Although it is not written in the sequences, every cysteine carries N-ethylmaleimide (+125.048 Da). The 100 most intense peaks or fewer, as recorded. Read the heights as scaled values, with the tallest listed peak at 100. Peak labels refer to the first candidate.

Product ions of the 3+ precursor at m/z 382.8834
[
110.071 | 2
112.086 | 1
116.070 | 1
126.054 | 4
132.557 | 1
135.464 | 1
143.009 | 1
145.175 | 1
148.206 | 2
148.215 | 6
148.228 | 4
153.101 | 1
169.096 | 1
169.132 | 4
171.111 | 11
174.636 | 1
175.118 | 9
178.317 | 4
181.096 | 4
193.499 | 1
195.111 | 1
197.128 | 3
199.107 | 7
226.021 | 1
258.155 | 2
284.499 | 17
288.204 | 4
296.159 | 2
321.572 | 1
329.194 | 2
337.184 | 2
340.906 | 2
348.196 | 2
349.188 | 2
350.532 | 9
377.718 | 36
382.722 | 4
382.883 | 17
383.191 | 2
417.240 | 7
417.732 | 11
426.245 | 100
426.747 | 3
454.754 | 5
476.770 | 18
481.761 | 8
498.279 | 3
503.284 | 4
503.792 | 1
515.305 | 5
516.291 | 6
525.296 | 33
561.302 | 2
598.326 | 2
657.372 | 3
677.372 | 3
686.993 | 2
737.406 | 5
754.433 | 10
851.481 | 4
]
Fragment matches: y1 (175.12); y4 (515.31); y4^2 (258.16); y6 (657.37); y6^2 (329.19); y7 (754.43); y7^2 (377.72); y8 (851.48); y8^2 (426.25); y8^3 (284.50); y9^2 (476.77); y10^2 (525.30); y10^3 (350.53); b2 (195.11); b3 (296.16); b6 (561.30); y4-NH3 (498.28); y7-NH3 (737.41); y8-H2O^2 (417.24); y8-NH3^2 (417.73); y10-H2O^2 (516.29); precursor^3 (382.88); int. PA (169.10); int. PT-CO (171.11); int. PT-H2O (181.10); int. PT (199.11); int. PPAA (337.18); imm. R-NH3 (112.09); y8^2 iso1 (426.75)
Peptide call: PPTPPAAPSRR
Conf.: 99%
Elemental formula: C50H83N17O14; Precursor mass error: -1.9 ppm; Intensity explained: 80%; Cleavages seen: 8 of 10; Source protein: BY PROTMAP: gi|647397374|emb|CDR40350.1| RHTO0S05e02102g1_1 [Rhodosporidium toruloides] (FGENESH: predicted gene_6.453, A0A0K3CGJ1); Location: 296-306; Precursor neutral mass: 1145.628 Da; Termini: one end was not made by the enzyme; Residues whose order the peaks leave open: P8-R10

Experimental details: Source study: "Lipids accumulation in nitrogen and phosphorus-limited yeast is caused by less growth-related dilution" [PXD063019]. Species listed for the study: Yarrowia lipolytica and Rhodotorula toruloides. Sample conditions: strain: IFO0880; material: cells; method: label-free data-dependent acquisition, Orbitrap Fusion Lumos. enzyme=trypsin. The peptide ions were fragmented by HCD.